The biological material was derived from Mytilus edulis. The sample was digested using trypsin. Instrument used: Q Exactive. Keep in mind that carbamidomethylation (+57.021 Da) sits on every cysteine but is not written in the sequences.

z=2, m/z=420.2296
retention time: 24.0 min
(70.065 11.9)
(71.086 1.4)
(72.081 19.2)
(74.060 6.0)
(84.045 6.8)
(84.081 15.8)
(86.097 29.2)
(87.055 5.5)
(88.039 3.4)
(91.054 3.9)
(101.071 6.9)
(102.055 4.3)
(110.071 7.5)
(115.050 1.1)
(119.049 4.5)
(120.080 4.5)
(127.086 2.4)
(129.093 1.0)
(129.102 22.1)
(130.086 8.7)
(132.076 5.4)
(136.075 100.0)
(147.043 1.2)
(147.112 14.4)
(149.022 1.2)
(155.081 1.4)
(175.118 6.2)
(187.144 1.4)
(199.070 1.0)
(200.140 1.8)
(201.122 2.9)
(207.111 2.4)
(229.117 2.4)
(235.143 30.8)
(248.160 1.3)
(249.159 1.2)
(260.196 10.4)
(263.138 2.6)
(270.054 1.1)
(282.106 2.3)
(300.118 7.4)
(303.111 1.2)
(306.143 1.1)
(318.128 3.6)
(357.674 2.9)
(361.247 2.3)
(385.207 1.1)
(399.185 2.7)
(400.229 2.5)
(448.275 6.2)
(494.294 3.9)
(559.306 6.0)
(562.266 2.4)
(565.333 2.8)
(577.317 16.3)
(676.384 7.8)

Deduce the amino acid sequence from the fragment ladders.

Precursor neutral mass is 838.445 Da (m/z 420.2296, charge state 2+).

Reading from the C-terminal end, the y series starts at water plus a proton (19.018):
y1 147.112: +128.094 = K
y2 260.196: +113.084 = L/I
y3 361.247: +101.051 = T
y4 448.275: +87.028 = S
y5 577.317: +129.042 = E
y6 676.384: +99.067 = V
Gap from the last y ion to MH+: 163.07 = Y

For the matched peptide, YVESTIK, the calculated mass is 838.444 Da. The mass differences alone cannot distinguish L from I.

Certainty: 98%
Annotated peaks: [(136.075, "imm(Y)"), (235.143, "a2"), (86.097, "imm(L/I)"), (129.102, "y1-H2O"), (72.081, "imm(V)"), (577.317, "y5"), (84.081, "imm(K-NH3)"), (147.112, "y1"), (260.196, "y2"), (130.086, "y1-NH3"), (676.384, "y6"), (300.118, "internal-EST-H2O"), (84.045, "imm(E-H2O)"), (448.275, "y4"), (559.306, "y5-H2O"), (74.060, "imm(T)"), (102.055, "imm(E)"), (318.128, "internal-EST"), (201.122, "internal-VE-CO"), (263.138, "b2"), (229.117, "internal-VE"), (361.247, "y3")]